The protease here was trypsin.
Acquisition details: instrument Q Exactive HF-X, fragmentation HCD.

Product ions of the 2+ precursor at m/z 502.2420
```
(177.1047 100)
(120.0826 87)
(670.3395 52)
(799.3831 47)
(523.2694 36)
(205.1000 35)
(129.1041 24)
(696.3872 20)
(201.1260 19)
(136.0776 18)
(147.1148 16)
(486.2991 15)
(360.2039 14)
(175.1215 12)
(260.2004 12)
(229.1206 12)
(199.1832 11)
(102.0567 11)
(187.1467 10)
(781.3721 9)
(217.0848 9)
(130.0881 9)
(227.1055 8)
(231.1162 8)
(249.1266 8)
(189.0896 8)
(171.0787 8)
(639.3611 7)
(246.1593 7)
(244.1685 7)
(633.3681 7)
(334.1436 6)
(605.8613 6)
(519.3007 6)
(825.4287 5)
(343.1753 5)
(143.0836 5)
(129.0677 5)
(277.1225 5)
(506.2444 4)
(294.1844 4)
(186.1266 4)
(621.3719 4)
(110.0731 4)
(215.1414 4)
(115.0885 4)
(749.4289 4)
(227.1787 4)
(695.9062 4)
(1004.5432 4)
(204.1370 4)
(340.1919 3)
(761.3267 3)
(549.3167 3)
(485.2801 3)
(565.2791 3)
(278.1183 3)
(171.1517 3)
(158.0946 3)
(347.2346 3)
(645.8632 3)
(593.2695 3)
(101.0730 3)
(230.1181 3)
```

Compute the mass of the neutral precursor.
1002.469 Da, where the mass equals 2 times (m/z − 1.00728).

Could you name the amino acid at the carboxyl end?
Arginine, written R.

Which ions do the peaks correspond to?
175.1215 y_1 +R, 246.1593 y_2 +A, 360.2039 y_3 +N, 523.2694 y_4 +Y, 670.3395 y_5 +F, 799.3831 y_6 +E, 205.1000 b_2 +GF, 334.1436 b_3 +E, 158.0946 y_1-NH3, 343.1753 y_3-NH3, 506.2444 y_4-NH3, 781.3721 y_6-H2O, 177.1047 a_2, 249.1266 FE-CO internal, 277.1225 FE internal, 278.1183 YN internal, 102.0567 imm(E), 120.0826 imm(F), 136.0776 imm(Y)

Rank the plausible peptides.
GFEFYNAR (confident, 99%)

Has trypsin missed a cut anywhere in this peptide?
No site was missed.